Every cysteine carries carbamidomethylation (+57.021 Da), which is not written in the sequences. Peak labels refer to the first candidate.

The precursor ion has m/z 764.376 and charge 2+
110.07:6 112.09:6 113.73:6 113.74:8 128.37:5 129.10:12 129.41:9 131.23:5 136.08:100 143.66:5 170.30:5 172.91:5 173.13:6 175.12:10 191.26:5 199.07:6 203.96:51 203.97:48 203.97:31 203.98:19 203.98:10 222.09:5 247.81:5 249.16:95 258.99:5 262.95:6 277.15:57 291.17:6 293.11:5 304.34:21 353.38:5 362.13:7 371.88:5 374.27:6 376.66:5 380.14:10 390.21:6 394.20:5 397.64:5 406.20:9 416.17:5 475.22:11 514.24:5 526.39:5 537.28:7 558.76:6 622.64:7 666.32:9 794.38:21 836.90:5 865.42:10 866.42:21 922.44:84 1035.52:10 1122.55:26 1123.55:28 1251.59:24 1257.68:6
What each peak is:
  175.12 y1
  390.21 y3
  537.28 y4
  666.32 y5
  794.38 y6
  865.42 y7
  922.44 y8
  1035.52 y9
  1122.55 y10
  1251.59 y11
  277.15 b2
  406.20 b3
  475.22 b4-H2O
  249.16 a2
  293.11 YE internal
  362.13 YES-H2O internal
  380.14 YES internal
  112.09 imm(R-NH3)
  136.08 imm(Y)
  1123.55 y10 13C
Best match: LYESIGAQEFSQR
Probability: 99%
PTMs: none; Elemental formula: C67H102N18O23; Calculated monoisotopic mass: 1526.7365 Da; Intensity explained: 58%

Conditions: Digested with trypsin. Mass spectrometer: Q Exactive.